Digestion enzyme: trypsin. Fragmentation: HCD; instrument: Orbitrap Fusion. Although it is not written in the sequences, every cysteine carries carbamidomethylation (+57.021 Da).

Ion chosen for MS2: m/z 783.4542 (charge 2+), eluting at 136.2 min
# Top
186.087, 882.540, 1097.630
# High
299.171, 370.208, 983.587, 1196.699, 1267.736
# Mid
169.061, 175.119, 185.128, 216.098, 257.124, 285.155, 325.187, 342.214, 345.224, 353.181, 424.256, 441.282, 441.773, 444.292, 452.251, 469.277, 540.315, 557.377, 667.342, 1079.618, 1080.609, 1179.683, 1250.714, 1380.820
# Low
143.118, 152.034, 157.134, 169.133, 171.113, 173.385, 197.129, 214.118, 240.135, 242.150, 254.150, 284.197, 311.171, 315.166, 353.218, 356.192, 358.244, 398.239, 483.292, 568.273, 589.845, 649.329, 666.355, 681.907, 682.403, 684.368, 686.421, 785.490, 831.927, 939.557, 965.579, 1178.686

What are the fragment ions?
* 1097.630 = y10
* 882.540 = y8
* 186.087 = b2
* 299.171 = b3
* 1196.699 = y11
* 983.587 = y9
* 370.208 = b4
* 1267.736 = y12
* 169.061 = b2-NH3
* 1080.609 = y10-NH3
* 1079.618 = y10-H2O
* 469.277 = b5
* 353.181 = b4-NH3
* 345.224 = y3
* 285.155 = int. AVN
* 175.119 = y1
* 441.282 = a5
* 444.292 = y4
* 1380.820 = y13
* 540.315 = y10-H2O++
* 557.377 = y5
* 185.128 = int. LA
* 342.214 = a4
* 1179.683 = y11-NH3
* 452.251 = b5-NH3
* 441.773 = y8++
* 667.342 = b7-NH3
* 1250.714 = y12-NH3
* 216.098 = int. NT
* 483.292 = y9-H2O++
* 686.421 = y6
* 398.239 = int. LAVN
* 666.355 = b7-H2O
* 284.197 = int. LAV
* 684.368 = b7
* 143.118 = int. AV-CO
* 1178.686 = y11-H2O
* 171.113 = int. AV
* 214.118 = int. VN
* 242.150 = int. QL
* 965.579 = y9-H2O
* 157.134 = int. LA-CO
* 197.129 = int. PV
* 682.403 = y13-NH3++
* 589.845 = y11-H2O++
* 315.166 = int. VNT
* 169.133 = int. PV-CO
* 681.907 = y13-H2O++
* 785.490 = y7

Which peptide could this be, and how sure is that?
GQLAVNTPVEIVGIR
Confidence: 99%

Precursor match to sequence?
The calculated m/z is 783.4541, so the error is +0.1 ppm.